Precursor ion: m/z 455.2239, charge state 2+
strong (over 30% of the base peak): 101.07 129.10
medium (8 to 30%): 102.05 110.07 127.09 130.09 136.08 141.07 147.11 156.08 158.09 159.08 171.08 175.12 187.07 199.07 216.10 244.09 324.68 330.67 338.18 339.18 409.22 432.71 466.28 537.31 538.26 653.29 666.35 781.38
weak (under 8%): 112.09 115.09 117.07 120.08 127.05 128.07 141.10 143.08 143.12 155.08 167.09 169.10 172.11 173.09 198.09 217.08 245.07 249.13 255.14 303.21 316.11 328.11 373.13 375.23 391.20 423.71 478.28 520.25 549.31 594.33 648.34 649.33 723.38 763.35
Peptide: [Carbamidomethyl]-ADEAYRK
Probability correct: 85%
Chemical formula: C38H60N12O14; Calculated monoisotopic mass: 908.4352 Da; Precursor mass error: -2.1 ppm; Bonds covered: 6 of 6; Stretches of unproven order: none
Fragment matches: a1 at 101.07; y1-H2O at 129.10; y6 at 781.38; y5 at 666.35; y1 at 147.11; b2 at 244.09; y4 at 537.31; y1-NH3 at 130.09; a2 at 216.10; immonium Y at 136.08; immonium E at 102.05; y5-H2O²⁺ at 324.68; y3 at 466.28; immonium R-NH3 at 112.09; internal DEA at 316.11; y5-NH3 at 649.33; internal EAYR at 520.25; y6²⁺ at 391.20; y2 at 303.21; y5-H2O at 648.34; b3 at 373.13

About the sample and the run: Proteins were subjected to digestion with trypsin. How were the spectra acquired? On Q Exactive HF, using HCD.